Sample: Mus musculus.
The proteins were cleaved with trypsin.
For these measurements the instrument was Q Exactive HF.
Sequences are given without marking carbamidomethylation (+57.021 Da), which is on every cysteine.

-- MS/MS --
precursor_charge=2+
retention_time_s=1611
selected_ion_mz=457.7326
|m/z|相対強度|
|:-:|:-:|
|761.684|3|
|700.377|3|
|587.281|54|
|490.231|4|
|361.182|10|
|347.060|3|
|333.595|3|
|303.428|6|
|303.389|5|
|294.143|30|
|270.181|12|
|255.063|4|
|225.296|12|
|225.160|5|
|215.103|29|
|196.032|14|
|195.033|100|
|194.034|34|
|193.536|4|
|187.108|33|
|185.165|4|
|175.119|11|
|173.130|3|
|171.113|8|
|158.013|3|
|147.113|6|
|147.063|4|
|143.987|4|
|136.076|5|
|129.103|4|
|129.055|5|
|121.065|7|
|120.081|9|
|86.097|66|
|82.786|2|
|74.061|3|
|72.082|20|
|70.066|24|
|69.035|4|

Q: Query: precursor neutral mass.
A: It is 913.451 Da, since (m/z − 1.00728) × 2 gives that value.

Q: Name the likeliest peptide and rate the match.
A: DVIPEADR
Certainty: probable

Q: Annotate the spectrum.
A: 86.097: imm L/I, 587.281: y5, 187.108: a2, 294.143: y5(2+), 215.103: b2, 70.066: imm P, 72.082: imm V, 175.119: y1, 361.182: y3, 490.231: y4

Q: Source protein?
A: Integrin alpha-M (Itgam, P05555), residues 270 to 277 (shared; other genes: 6).